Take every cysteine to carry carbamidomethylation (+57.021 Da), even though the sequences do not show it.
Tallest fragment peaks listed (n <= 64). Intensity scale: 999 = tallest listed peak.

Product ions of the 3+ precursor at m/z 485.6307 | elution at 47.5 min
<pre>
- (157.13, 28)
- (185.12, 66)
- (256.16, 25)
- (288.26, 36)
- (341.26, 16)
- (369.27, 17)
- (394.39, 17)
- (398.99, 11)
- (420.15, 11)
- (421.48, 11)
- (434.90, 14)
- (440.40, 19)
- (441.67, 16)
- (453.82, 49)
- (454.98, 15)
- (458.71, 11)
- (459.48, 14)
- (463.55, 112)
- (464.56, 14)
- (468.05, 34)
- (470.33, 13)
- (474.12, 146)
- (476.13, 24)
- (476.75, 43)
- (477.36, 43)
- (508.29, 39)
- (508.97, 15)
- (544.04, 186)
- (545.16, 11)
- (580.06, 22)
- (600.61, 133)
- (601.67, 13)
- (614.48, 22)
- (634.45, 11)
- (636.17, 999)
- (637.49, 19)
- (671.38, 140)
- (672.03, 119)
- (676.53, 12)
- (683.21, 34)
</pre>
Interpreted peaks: y9^2+ at 508.29, y10^2+ +A at 544.04, y11^2+ +L at 600.61, y12^2+ +A at 636.17, y13^2+ +A at 671.38, b2 +LA at 185.12, b3 +A at 256.16, a2 at 157.13
What it could be:
1) LAALAVELNDKAVK	confident, 99%
Formula: C65H115N17O20
Calculated monoisotopic mass: 1453.8504 Da
Precursor mass error: +13.6 ppm
Cleavages seen: 5 of 13

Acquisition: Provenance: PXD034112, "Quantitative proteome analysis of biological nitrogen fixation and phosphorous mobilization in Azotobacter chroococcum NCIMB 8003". Conditions of this sample: organism: Azotobacter chroococcum; strain: NCIMB 8003; material: cells. Proteolysis was carried out with trypsin. MS/MS on Orbitrap Fusion, fragmentation by CID. Low-resolution MS/MS; allow 0.5 m/z on fragment masses.